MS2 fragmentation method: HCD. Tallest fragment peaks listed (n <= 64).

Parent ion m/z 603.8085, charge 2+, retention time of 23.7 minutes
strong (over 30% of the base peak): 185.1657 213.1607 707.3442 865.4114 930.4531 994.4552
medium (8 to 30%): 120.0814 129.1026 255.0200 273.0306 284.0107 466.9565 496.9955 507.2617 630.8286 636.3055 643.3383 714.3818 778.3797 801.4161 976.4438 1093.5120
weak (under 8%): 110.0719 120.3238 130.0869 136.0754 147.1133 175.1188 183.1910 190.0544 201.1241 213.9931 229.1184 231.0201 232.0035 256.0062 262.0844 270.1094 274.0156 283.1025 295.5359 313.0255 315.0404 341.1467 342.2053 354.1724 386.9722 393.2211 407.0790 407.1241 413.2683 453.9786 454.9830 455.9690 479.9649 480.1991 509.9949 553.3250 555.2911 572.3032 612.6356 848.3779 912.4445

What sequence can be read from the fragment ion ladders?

The neutral mass calculated from the precursor m/z 603.8085 and charge 2+ is 1205.602 Da.

Reading from the C-terminal end, the y series starts at water plus a proton (19.018):
y1 147.1133: +128.0955 = K
y3 393.2211: +246.1078 = tentatively M(+15.99) + V, order unknown
y4 507.2617: +114.0406 = N
y5 636.3055: +129.0438 = E
y6 707.3442: +71.0387 = A
y7 778.3797: +71.0355 = A
y8 865.4114: +87.0317 = S
y9 994.4552: +129.0438 = E
Mass difference, last y ion to MH+: 212.15 = tentatively L/I + V, order unknown

From the N-terminus, the b series, with one proton (1.007) as its origin:
b2 213.1607: +212.1534 = tentatively L/I + V, order unknown
b3 342.2053: +129.0446 = E

Sequence with mass gaps: (212.1534 Da)ESAAEN(246.1078 Da)K.

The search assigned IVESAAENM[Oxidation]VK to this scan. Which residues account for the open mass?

IV weighs 212.152, for the gap of 212.1534.
M[Oxidation]V weighs 246.104, for the gap of 246.1078.
Calculated mass 1205.596 Da; observed 1205.602 Da.

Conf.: 99%
Ions assigned: {"y1": 147.1133, "y3": 393.2211, "y4": 507.2617, "y5": 636.3055, "y6": 707.3442, "y6++": 354.1724, "y7": 778.3797, "y8": 865.4114, "y9": 994.4552, "b2": 213.1607, "b3": 342.2053, "y1-H2O": 129.1026, "y1-NH3": 130.0869, "y5-CH4SO": 572.3032, "y7-CH4SO": 714.3818, "y8-CH4SO": 801.4161, "y8-NH3": 848.3779, "y9-CH4SO": 930.4531, "y9-H2O": 976.4438, "a2": 185.1657, "internal-VE-CO": 201.1241, "internal-VE": 229.1184, "internal-NM[Oxidation]": 262.0844}